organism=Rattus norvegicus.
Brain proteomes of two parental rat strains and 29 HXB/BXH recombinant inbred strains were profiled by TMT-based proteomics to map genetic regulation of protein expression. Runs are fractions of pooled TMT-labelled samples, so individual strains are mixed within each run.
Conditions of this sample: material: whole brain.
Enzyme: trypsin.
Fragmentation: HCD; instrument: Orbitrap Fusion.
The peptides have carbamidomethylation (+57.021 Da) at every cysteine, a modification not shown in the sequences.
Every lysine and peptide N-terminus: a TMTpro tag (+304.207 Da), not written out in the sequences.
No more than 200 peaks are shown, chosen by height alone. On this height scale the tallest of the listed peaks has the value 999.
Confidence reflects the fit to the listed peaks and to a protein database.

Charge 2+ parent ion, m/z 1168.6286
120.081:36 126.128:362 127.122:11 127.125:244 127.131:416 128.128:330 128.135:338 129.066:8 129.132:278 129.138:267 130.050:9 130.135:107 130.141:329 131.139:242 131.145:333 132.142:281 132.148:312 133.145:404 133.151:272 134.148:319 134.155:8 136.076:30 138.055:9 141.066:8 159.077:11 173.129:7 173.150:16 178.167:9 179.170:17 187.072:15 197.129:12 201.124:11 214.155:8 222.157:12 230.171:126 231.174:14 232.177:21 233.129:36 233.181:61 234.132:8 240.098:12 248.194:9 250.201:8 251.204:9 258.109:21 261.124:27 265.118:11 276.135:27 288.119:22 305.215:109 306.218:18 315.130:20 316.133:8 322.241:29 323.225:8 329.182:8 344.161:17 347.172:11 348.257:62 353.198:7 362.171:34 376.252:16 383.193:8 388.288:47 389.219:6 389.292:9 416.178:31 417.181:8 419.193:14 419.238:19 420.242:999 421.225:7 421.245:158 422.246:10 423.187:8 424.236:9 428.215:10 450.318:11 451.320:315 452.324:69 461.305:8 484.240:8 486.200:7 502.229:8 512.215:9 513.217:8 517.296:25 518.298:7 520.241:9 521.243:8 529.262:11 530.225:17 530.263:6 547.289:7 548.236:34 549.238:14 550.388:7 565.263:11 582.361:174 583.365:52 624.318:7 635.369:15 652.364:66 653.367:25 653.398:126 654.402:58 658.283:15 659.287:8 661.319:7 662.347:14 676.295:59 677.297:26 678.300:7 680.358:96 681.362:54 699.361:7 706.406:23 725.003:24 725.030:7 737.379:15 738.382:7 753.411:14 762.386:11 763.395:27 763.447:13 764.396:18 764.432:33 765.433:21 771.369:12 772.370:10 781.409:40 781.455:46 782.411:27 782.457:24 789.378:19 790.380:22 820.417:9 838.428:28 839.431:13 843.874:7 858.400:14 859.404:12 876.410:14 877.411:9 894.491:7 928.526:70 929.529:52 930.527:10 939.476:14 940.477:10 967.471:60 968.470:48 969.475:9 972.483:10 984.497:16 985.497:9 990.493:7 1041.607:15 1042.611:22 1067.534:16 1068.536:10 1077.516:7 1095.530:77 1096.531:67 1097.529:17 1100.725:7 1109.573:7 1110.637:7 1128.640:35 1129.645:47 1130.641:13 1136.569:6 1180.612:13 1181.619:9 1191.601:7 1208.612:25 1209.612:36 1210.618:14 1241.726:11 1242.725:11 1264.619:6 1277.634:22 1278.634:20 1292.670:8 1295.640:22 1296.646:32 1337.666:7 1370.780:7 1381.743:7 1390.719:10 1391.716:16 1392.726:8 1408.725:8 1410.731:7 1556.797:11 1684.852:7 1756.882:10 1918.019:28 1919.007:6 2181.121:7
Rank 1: DPYTGEQISLFQAMK
P(correct): 99%
Calculated monoisotopic mass: 2335.2379 Da | Matched intensity: 88% | Bonds covered: 14 of 14 | Neutral mass: 2335.243 Da | Residues whose order the peaks leave open: none
Assignments: 120.081 imm. F | 126.128 reporter | 127.122 reporter | 127.125 reporter | 127.131 reporter | 128.128 reporter | 128.135 reporter | 129.132 reporter | 129.138 reporter | 130.135 reporter | 130.141 reporter | 131.139 reporter | 131.145 reporter | 132.142 reporter | 132.148 reporter | 133.145 reporter | 133.151 reporter | 134.148 reporter | 134.155 reporter | 136.076 imm. Y | 141.066 TG-H2O internal | 159.077 TG internal | 173.129 IS-CO internal | 187.072 GE internal | 201.124 IS internal | 233.129 PY-CO internal | 234.132 PY-CO internal M+1 | 240.098 EQ-H2O internal | 258.109 EQ internal | 261.124 PY internal | 265.118 YT internal | 276.135 FQ internal | 288.119 TGE internal | 305.215 cleaved tag | 306.218 cleaved tag M+1 | 315.130 GEQ internal | 316.133 GEQ internal M+1 | 329.182 QIS internal | 344.161 PYT-H2O internal | 347.172 FQA internal | 362.171 PYT internal | 389.219 LFQ internal | 416.178 TGEQ internal | 417.181 TGEQ internal M+1 | 419.193 PYTG internal | 420.242 b1 | 421.245 b1 M+1 | 422.246 b1 M+2 | 428.215 GEQI internal | 451.320 y1 | 452.324 y1 M+1 | 517.296 b2 | 518.298 b2 M+1 | 548.236 PYTGE internal | 549.238 PYTGE internal M+1 | 582.361 y2 | 583.365 y2 M+1 | 652.364 a3 | 653.367 a3 M+1 | 653.398 y3 | 654.402 y3 M+1 | 662.347 b3-H2O | 676.295 PYTGEQ internal | 677.297 PYTGEQ internal M+1 | 678.300 PYTGEQ internal M+2 | 680.358 b3 | 681.362 b3 M+1 | 753.411 a4 | 763.395 b4-H2O | 763.447 y4-H2O | 764.396 b4-H2O M+1 | 764.432 y4-NH3 | 765.433 y4-NH3 M+1 | 781.409 b4 | 781.455 y4 | 782.411 b4 M+1 | 782.457 y4 M+1 | 820.417 b5-H2O | 838.428 b5 | 839.431 b5 M+1 | 928.526 y5 | 929.529 y5 M+1 | 930.527 y5 M+2 | 939.476 a6 | 940.477 a6 M+1 | 967.471 b6 | 968.470 b6 M+1 | 969.475 b6 M+2 | 1041.607 y6 | 1067.534 a7 | 1068.536 a7 M+1 | 1077.516 b7-H2O | 1095.530 b7 | 1096.531 b7 M+1 | 1097.529 b7 M+2 | 1110.637 y7-H2O | 1128.640 y7 | 1129.645 y7 M+1 | 1130.641 y7 M+2 | 1180.612 a8 | 1181.619 a8 M+1 | 1208.612 b8 | 1209.612 b8 M+1 | 1210.618 b8 M+2 | 1241.726 y8 | 1242.725 y8 M+1 | 1277.634 b9-H2O | 1278.634 b9-H2O M+1 | 1295.640 b9 | 1296.646 b9 M+1 | 1390.719 b10-H2O | 1391.716 b10-H2O M+1 | 1392.726 b10-H2O M+2 | 1408.725 b10